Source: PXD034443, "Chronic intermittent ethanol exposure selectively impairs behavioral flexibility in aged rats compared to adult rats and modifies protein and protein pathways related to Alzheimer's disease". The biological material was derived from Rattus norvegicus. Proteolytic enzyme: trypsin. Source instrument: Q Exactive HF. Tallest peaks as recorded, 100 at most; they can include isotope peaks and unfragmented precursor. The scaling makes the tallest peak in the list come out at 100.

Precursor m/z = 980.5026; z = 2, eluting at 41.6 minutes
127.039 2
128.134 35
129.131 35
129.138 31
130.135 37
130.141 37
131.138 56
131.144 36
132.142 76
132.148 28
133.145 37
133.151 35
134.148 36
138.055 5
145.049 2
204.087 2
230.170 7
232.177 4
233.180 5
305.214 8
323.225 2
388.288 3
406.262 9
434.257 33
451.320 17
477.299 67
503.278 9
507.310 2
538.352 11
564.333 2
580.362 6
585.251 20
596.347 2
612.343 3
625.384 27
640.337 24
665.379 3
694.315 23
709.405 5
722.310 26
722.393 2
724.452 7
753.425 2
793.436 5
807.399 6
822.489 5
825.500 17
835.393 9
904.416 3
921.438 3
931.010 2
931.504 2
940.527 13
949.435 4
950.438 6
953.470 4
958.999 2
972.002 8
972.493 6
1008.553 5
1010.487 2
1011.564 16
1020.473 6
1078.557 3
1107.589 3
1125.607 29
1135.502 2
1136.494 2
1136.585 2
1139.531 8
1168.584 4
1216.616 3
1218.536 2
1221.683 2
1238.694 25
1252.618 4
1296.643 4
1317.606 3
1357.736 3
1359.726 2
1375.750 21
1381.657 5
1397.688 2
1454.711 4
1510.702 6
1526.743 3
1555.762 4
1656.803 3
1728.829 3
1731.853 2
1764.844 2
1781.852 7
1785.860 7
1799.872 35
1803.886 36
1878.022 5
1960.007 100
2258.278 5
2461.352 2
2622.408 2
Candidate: [+304.2071]-EC[+47.9847]HLNADTVSSK[+304.2071]
Match confidence: very likely
Modified residues: a TMTpro tag on the N-terminus, trioxidation on C2 and a TMTpro tag on K12; Calculated mass: 1958.9865 Da; Error: +2.1 ppm; Explained intensity: 64%; From protein: AP-2 complex subunit beta (Ap2b1, P62944); Protein positions: 856-867; Protein's organism: Rattus norvegicus; Neutral mass: 1958.991 Da; Residues the ladder does not order: none
Peak annotations: 132.142 (tag reporter), 131.138 (tag reporter), 133.145 (tag reporter), 130.141 (tag reporter), 130.135 (tag reporter), 134.148 (tag reporter), 131.144 (tag reporter), 128.134 (tag reporter), 133.151 (tag reporter), 129.131 (tag reporter), 434.257 (b1), 129.138 (tag reporter), 1125.607 (y8), 132.148 (tag reporter), 625.384 (y3), 722.310 (b3), 1238.694 (y9), 694.315 (a3), 1375.750 (y10), 585.251 (b2), 825.500 (y5), 451.320 (y1), 1011.564 (y7), 940.527 (y6), 538.352 (y2), 835.393 (b4), 406.262 (a1), 305.214 (whole tag), 724.452 (y4), 1020.473 (b6), 807.399 (a4), 949.435 (b5), 1107.589 (y8-H2O), 1317.606 (b9-H2O), 921.438 (a5), 1526.743 (y11), 1357.736 (y10-H2O), 1135.502 (b7), 1218.536 (b8-H2O)